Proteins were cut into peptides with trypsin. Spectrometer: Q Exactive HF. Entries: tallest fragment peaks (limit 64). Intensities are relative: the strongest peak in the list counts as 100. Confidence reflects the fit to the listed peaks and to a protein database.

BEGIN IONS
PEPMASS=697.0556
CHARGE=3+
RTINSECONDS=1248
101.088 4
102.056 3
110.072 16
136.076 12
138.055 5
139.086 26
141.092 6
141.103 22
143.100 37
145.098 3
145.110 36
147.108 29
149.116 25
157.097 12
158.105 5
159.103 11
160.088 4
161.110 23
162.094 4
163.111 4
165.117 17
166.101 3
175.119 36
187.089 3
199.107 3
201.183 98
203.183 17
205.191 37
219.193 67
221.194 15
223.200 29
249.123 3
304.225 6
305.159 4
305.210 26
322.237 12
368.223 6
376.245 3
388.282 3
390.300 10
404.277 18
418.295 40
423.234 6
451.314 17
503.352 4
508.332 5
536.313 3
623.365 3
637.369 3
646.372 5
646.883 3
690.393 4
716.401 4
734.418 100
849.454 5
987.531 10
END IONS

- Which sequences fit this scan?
  - [iTRAQ8plex]-IK[iTRAQ8plex]NEM[Oxidation]DPTLTFR | 99%

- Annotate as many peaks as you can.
  Imm-E	102.056
y1	175.119
y2-NH3	305.159
tag ion	305.210
a1	390.300
b1	418.295
y3	423.234
y4	536.313
y5	637.369
y6-H2O	716.401
y6	734.418
y7	849.454

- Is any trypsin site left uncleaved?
  The enzyme failed to cut after K2, giving a count of 1.

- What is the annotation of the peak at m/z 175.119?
  The peak at m/z 175.119 is the ion y1, which here means the last residue (R), charge 1+.